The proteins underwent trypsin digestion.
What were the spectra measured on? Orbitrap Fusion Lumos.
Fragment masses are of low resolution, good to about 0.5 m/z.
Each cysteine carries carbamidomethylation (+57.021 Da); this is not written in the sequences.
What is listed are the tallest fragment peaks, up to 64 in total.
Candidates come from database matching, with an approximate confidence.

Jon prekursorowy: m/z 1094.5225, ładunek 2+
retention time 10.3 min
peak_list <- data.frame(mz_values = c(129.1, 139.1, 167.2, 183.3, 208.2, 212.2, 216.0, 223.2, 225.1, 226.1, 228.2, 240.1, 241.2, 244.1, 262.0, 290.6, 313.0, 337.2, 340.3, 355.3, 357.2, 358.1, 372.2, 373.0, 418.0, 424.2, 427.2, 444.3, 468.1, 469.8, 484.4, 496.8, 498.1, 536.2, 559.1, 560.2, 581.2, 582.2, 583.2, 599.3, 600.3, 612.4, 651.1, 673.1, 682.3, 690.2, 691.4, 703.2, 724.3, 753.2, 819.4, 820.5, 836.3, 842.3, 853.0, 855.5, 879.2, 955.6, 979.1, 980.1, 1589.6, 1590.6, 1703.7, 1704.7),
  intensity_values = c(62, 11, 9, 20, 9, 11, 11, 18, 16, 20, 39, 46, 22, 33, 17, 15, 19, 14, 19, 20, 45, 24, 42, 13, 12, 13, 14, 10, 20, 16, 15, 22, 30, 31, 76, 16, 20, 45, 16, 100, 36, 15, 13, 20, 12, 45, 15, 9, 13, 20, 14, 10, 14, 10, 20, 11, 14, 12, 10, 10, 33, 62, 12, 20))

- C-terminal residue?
  Arginine, written R.

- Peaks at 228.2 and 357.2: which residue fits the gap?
  Subtraction gives 129.0, which matches the residue mass of glutamate (E) (129.0).

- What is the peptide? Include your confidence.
  - LNEKNPDVDAICEMPSLSR (0.99)

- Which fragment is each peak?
  b2 (228.2) | y2-H2O (244.1) | y2 (262.0) | b3 (357.2) | y4-H2O (444.3) | b4-NH3 (468.1) | y5 (559.1) | y5 13C (560.2) | b5-H2O (581.2) | y10^2 or b5-NH3 (582.2) | b5 (599.3) | b5 13C (600.3) | y6 (690.2) | y7 (819.4) | y14 (1589.6) | y15 (1703.7)

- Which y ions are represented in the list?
  y2, y5, y6, y7, y14 and y15.